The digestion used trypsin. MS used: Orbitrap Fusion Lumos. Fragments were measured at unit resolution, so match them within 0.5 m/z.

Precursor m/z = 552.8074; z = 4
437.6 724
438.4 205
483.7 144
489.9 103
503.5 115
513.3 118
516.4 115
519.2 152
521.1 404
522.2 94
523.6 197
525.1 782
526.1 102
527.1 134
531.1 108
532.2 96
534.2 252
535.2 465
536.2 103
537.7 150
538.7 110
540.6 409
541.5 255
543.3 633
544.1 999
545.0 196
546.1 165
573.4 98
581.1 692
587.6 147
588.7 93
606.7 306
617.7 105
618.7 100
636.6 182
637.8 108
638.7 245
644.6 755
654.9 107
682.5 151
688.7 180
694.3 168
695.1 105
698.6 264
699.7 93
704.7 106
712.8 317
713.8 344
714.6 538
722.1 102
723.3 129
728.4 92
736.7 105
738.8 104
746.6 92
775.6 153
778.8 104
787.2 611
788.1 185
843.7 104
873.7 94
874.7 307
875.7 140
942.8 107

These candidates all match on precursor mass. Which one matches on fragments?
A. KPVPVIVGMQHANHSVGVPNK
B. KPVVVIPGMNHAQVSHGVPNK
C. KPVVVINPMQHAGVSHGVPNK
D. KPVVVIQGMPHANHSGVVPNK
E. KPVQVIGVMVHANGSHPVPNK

KPVVVIPGMNHAQVSHGVPNK, option B.

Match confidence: 98%
Peak annotations: y15(3+) 525.1 | y11(2+) 587.6 | b6 636.6 | y12(2+) 644.6 | y15(2+) 787.2 | y16(2+) 843.7 | y18(2+) 942.8